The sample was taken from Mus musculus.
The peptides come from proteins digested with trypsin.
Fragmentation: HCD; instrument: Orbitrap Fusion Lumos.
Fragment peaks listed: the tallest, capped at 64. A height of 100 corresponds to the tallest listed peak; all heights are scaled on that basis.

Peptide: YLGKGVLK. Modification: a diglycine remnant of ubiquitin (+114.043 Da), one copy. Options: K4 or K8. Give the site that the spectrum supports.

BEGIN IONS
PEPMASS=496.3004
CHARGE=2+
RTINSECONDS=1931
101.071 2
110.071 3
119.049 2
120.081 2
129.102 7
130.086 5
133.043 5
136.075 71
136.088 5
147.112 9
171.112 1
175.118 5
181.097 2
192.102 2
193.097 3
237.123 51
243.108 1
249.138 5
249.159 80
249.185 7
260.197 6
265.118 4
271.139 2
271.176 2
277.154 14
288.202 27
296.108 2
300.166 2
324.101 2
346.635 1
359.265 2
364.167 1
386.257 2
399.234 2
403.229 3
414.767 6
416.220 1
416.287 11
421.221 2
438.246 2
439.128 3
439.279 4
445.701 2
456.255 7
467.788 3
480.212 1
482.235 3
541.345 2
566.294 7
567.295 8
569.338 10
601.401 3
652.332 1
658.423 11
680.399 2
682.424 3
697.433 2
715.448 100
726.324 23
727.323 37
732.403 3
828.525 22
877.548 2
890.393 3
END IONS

K4, not K8, is consistent with y1+ at 147.112, y2+ at 260.197 and y4+ at 416.287. The modification resides on K4; written in full, YLGK[+114.0429]GVLK.

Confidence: 0.99
Fragment matches: {"129.102": "y1-H2O+", "130.086": "y1-NH3+", "136.075": "Imm-Y", "147.112": "y1+", "171.112": "int. LG", "249.159": "a2+", "260.197": "y2+", "277.154": "b2+", "300.166": "int. GK[+114.0429]", "359.265": "y3+", "399.234": "int. K[+114.0429]GV", "414.767": "y7++", "416.287": "y4+", "456.255": "int. GK[+114.0429]GV", "658.423": "y5+", "715.448": "y6+", "732.403": "b6+", "828.525": "y7+"}